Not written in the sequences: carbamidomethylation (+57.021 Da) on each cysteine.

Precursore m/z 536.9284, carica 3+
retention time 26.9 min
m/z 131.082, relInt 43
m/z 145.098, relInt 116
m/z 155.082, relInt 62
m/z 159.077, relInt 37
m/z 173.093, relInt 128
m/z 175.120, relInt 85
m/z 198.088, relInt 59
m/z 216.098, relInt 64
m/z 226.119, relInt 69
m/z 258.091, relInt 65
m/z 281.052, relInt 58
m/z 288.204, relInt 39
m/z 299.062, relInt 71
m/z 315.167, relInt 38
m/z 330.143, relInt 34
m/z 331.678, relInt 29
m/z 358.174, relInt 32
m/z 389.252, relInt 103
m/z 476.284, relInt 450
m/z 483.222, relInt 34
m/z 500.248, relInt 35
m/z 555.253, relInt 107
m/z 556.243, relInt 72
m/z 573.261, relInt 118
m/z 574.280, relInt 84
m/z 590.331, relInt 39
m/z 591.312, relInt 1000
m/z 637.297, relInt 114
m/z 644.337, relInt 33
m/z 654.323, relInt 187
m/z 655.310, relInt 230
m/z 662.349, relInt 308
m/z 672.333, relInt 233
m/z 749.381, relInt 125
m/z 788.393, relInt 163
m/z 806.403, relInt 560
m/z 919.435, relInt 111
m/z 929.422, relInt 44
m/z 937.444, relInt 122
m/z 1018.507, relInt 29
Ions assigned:
131.082: SA-CO internal
145.098: a2
155.082: b2-H2O
159.077: SA internal
173.093: b2
175.120: y1
198.088: SQ-H2O internal
216.098: SQ internal
226.119: b3-H2O
288.204: y2
315.167: SQV internal
330.143: NSQ internal
331.678: y6++
358.174: b4
389.252: y3
476.284: y4
555.253: b6-H2O
556.243: b6-NH3
573.261: b6
574.280: y5-NH3
591.312: y5
644.337: y6-H2O
654.323: b7-H2O
655.310: b7-NH3
662.349: y6
672.333: b7
749.381: y7
788.393: y8-H2O
806.403: y8
919.435: y9-H2O
929.422: b10-H2O
937.444: y9
1018.507: y10-H2O
Candidates:
#1 ATANSQVMGSAN[+0.9840]STLR 0.99
Calculated monoisotopic mass: 1607.7573 Da
Error: +3.7 ppm
Backbone bonds with an ion: 12 of 15
Source protein: G-protein coupled receptor family C group 5 member C (GPRC5C, Q9NQ84)
Position in protein: 394-409
Species: Homo sapiens

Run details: The biological material was derived from Homo sapiens. Proteins were cut into peptides with trypsin. Spectra were acquired by HCD fragmentation.